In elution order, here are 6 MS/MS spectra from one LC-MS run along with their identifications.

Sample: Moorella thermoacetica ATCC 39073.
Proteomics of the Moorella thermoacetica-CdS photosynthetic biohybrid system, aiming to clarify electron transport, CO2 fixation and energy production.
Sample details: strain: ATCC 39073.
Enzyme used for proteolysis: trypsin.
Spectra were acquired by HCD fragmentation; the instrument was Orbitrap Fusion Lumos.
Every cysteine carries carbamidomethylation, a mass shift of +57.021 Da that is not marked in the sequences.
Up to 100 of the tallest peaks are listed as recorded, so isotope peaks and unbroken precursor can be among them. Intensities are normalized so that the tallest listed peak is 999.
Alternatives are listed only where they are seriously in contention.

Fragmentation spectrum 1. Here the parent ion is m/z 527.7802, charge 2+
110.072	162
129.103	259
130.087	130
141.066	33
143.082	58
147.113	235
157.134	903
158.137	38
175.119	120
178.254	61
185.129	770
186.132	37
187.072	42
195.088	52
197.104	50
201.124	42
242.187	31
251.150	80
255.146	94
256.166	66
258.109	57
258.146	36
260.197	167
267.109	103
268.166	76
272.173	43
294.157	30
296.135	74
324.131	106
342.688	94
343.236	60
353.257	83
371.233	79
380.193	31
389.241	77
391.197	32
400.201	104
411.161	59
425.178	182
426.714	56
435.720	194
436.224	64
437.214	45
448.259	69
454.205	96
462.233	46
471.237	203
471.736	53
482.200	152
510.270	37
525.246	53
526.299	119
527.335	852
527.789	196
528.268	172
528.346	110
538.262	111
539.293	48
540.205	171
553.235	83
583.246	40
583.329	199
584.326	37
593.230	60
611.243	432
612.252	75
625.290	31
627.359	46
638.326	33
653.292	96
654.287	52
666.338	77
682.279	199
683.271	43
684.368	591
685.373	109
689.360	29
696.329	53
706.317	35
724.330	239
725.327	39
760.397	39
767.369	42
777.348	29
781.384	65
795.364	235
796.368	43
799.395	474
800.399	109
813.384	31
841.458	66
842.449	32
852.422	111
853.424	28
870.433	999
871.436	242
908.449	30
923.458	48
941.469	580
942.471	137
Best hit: LAADTGHEIK
Assignment confidence: secure, 99%
Share of listed intensity explained: 63%; Measured neutral mass: 1053.546 Da; Residues the ladder does not order: T5-H7
Fragment matches:
110.072 → imm. H
129.103 → y1-H2O
130.087 → y1-NH3
143.082 → internal AA
147.113 → y1
157.134 → a2
158.137 → a2 iso1
185.129 → b2
186.132 → b2 iso1
187.072 → internal AD
195.088 → internal GH
242.187 → y2-H2O
256.166 → b3
258.109 → internal AAD
260.197 → y2
267.109 → internal HE
296.135 → internal TGH
324.131 → internal GHE
342.688 → y6(2+)
371.233 → y3-H2O
380.193 → internal HEI
389.241 → y3
391.197 → y7-H2O(2+)
400.201 → y7(2+)
411.161 → internal DTGH
425.178 → internal TGHE
426.714 → y8-H2O(2+)
435.720 → y8(2+)
436.224 → y8(2+) iso1
437.214 → internal GHEI
462.233 → y9-H2O(2+)
471.237 → y9(2+)
471.736 → y9(2+) iso1
684.368 → y6
685.373 → y6 iso1
767.369 → a8
777.348 → b8-H2O
781.384 → y7-H2O
795.364 → b8
796.368 → b8 iso1
799.395 → y7
800.399 → y7 iso1
852.422 → y8-H2O
853.424 → y8-H2O iso1
870.433 → y8
871.436 → y8 iso1
908.449 → b9
923.458 → y9-H2O
941.469 → y9
942.471 → y9 iso1

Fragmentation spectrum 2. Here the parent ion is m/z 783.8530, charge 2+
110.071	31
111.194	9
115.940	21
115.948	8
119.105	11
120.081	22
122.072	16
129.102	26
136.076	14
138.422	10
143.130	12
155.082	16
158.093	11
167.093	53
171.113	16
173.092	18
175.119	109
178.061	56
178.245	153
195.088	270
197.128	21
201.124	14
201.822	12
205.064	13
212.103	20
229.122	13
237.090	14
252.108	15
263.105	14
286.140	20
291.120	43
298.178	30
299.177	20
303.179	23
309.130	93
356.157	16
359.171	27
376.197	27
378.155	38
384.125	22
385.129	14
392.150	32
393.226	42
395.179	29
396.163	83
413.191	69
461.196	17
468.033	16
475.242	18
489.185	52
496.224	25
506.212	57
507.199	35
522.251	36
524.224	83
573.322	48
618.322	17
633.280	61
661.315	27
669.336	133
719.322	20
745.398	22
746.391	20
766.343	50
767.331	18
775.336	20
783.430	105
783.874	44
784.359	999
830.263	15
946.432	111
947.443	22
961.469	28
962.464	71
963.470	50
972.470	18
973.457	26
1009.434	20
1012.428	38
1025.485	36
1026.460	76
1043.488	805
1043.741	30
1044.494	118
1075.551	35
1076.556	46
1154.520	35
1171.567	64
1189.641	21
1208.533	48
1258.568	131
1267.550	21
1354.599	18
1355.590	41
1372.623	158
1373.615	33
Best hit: GHNSQPPGMWWNR
Assignment confidence: secure, 99%
Share of listed intensity explained: 47%; Measured neutral mass: 1565.691 Da; Residues the ladder does not order: G1-H2, P7-G8, W11-N12
Fragment matches:
110.071 → imm. H
155.082 → internal PG
158.093 → y1-NH3
167.093 → a2
175.119 → y1
195.088 → b2
252.108 → internal HN
291.120 → b3-H2O
309.130 → b3
378.155 → b4-H2O
396.163 → b4
475.242 → y3
496.224 → a5
506.212 → b5-H2O
507.199 → b5-NH3
522.251 → y8(2+)
524.224 → b5
661.315 → y4
775.336 → b8
946.432 → y7
947.443 → y7 iso1
1026.460 → y8-NH3
1043.488 → y8
1044.494 → y8 iso1
1154.520 → y9-NH3
1171.567 → y9
1258.568 → y10
1354.599 → y11-H2O
1355.590 → y11-NH3
1372.623 → y11
1373.615 → y11 iso1

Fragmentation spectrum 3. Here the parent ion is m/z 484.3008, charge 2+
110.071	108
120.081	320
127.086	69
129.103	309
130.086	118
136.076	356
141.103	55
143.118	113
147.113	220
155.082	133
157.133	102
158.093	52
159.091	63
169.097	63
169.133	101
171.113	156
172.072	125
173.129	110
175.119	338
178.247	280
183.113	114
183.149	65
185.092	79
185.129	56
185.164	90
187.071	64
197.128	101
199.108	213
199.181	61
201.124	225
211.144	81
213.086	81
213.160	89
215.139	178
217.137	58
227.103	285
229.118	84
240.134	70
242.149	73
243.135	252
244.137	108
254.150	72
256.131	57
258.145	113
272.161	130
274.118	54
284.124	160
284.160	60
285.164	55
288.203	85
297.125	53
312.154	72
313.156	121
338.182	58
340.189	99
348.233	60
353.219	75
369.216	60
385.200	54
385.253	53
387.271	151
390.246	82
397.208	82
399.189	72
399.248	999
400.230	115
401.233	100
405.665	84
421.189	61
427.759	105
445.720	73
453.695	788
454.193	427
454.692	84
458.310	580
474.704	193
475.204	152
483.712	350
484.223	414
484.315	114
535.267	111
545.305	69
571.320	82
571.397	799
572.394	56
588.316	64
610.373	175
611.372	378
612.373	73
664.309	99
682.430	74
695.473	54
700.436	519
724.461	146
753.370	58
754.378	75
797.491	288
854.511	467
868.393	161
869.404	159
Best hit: LGPELAVLR
Assignment confidence: secure, 99%
Share of listed intensity explained: 32%; Measured neutral mass: 966.587 Da; Residues the ladder does not order: none
Fragment matches:
143.118 → a2
158.093 → y1-NH3
171.113 → b2
175.119 → y1
284.124 → internal GPE
288.203 → y2
340.189 → internal PEL
369.216 → a4
387.271 → y3
390.246 → y7-H2O(2+)
397.208 → b4
399.248 → y7(2+)
427.759 → y8(2+)
458.310 → y4
571.397 → y5
682.430 → y6-H2O
700.436 → y6
797.491 → y7
854.511 → y8

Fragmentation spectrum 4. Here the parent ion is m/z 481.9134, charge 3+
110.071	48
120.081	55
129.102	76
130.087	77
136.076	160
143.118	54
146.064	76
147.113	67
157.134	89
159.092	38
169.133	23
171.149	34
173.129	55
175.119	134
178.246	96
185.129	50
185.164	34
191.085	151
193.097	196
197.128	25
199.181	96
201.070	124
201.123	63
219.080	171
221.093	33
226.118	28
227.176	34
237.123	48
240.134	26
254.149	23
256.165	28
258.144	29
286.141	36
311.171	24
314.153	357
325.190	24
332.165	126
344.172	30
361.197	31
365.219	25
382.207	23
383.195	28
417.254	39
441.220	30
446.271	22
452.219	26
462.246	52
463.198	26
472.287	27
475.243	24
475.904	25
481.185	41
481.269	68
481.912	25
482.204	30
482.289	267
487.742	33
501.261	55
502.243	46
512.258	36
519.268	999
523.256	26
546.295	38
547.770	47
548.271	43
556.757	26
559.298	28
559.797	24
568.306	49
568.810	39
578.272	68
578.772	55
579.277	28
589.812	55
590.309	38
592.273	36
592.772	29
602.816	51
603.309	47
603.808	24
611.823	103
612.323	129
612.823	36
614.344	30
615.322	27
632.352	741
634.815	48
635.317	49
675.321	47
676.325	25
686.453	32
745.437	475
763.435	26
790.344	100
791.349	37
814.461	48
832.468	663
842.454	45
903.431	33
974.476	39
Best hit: DGILAALDYAHER
Assignment confidence: probable, 90%
Share of listed intensity explained: 11%; Measured neutral mass: 1442.718 Da; Residues the ladder does not order: D1-I3, H11-E12
Fragment matches:
110.071 → imm. H
136.076 → imm. Y
175.119 → y1
258.144 → a3
286.141 → b3
441.220 → y3
452.219 → y7(2+)
475.904 → parent-H2O(3+)
481.912 → parent(3+)
487.742 → y8(2+)
512.258 → y4
523.256 → y9(2+)
635.317 → b12(2+)
675.321 → y5
676.325 → y5 iso1
790.344 → y6
791.349 → y6 iso1
903.431 → y7
974.476 → y8

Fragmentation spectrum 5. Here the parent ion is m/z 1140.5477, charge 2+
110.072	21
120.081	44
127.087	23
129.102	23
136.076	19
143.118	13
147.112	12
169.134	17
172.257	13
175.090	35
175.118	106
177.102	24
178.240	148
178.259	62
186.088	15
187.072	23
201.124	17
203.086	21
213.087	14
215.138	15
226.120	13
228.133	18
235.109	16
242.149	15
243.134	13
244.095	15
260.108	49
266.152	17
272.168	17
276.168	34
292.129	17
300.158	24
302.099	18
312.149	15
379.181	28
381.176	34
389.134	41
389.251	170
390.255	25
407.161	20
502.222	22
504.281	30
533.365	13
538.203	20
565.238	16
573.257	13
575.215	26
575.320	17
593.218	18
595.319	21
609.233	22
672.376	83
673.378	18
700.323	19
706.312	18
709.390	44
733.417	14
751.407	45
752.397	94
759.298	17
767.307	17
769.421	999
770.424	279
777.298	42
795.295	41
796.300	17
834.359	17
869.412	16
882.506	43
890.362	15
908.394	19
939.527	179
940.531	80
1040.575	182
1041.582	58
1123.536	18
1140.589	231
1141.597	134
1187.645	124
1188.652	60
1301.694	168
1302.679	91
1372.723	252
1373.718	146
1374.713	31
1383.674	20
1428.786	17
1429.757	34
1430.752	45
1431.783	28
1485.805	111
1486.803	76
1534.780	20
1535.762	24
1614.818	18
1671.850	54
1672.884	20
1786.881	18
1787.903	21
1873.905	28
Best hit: AMGFSDGEIANFTGLPPADITR
Assignment confidence: secure, 99%
Share of listed intensity explained: 72%; Measured neutral mass: 2279.081 Da; Residues the ladder does not order: A1-M2
Fragment matches:
120.081 → imm. F
175.090 → a2
175.118 → y1
186.088 → internal AN
187.072 → internal GE
203.086 → b2
215.138 → internal IT
235.109 → internal FS
243.134 → internal EI
260.108 → b3
266.152 → internal PPA
276.168 → y2
292.129 → internal GFS
300.158 → internal GEI
302.099 → internal DGE
381.176 → internal PPAD
389.251 → y3
390.255 → y3 iso1
504.281 → y4
575.320 → y5
609.233 → b6
672.376 → y6
673.378 → y6 iso1
751.407 → y7-H2O
752.397 → y7-NH3
767.307 → a8
769.421 → y7
770.424 → y7 iso1
777.298 → b8-H2O
795.295 → b8
796.300 → b8 iso1
882.506 → y8
890.362 → b9-H2O
908.394 → b9
939.527 → y9
940.531 → y9 iso1
1040.575 → y10
1041.582 → y10 iso1
1187.645 → y11
1188.652 → y11 iso1
1301.694 → y12
1372.723 → y13
1373.718 → y13 iso1
1374.713 → y13 iso2
1485.805 → y14
1486.803 → y14 iso1
1614.818 → y15
1671.850 → y16
1786.881 → y17
1873.905 → y18

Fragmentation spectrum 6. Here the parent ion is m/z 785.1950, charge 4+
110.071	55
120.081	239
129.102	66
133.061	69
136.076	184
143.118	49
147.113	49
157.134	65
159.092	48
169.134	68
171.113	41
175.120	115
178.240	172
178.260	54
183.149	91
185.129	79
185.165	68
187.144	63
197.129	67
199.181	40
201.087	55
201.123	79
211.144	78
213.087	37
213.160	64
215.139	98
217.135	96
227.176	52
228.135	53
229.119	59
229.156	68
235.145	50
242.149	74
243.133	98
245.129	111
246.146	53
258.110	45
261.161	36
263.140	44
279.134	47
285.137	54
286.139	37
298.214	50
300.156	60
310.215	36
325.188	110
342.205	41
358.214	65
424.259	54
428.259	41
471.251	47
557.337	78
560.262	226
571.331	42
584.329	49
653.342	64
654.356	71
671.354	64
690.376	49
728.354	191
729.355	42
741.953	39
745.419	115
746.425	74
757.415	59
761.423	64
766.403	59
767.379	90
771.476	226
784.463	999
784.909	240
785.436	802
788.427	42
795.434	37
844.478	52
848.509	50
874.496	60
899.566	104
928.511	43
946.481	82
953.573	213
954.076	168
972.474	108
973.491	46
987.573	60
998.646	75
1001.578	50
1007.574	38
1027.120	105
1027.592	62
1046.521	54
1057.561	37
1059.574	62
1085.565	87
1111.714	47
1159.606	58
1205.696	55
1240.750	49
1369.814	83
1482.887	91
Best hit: HFFQPAPFLFPLNVIEELVKPVSLSLR
Assignment confidence: secure, 99%
Share of listed intensity explained: 30%; Measured neutral mass: 3136.751 Da; Residues the ladder does not order: H1-F2, F3-Q4, P5-A6, P7-F8, P11-L12, N13-V14, P21-L26
Fragment matches:
110.071 → imm. H
120.081 → imm. F
175.120 → y1
285.137 → b2
325.188 → internal PLN
342.205 → internal VIE
358.214 → y3-NH3
424.259 → internal PLNV
557.337 → y5-H2O
560.262 → b4
728.354 → b6
729.355 → b6 iso1
741.953 → y13(2+)
771.476 → y7
848.509 → y15(2+)
899.566 → y8
953.573 → y17(2+)
954.076 → y17(2+) iso1
972.474 → b8
998.646 → y9
1027.120 → y18(2+)
1057.561 → a9
1085.565 → b9
1111.714 → y10
1205.696 → y21(2+)
1240.750 → y11
1369.814 → y12
1482.887 → y13